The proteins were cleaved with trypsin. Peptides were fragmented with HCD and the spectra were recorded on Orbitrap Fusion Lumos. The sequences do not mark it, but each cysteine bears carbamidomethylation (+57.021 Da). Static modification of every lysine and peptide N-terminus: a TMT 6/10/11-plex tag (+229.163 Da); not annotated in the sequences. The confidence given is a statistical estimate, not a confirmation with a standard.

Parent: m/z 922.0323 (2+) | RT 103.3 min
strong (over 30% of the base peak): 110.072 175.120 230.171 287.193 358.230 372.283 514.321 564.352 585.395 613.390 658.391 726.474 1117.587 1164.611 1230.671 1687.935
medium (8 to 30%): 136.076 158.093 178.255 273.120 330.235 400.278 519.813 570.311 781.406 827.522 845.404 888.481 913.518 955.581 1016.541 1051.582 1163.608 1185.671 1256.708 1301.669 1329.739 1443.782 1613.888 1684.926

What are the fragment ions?
y1-NH3 158.093; y1 175.120; tag ion 230.171; y2-NH3 273.120; b1 287.193; a2 372.283; b2 400.278; b3 514.321; a4 585.395; b4 613.390; y6 658.391; b5 726.474; b6 827.522; y8 888.481; p-NH3 2+ 913.518; b7 955.581; y9 1016.541; y10 1117.587; b9 1185.671; y11 1230.671; b10 1256.708; y12 1329.739; y13 1443.782

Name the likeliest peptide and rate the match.
GINVLTQTEALAIDR [99%]
Likely interfering peptide: QPDM[+15.9949]QLVGIAYHGNEALDLIYR/3 at m/z 921.15, with y4 564.352; b3 570.311; b5 845.404; y10 1163.608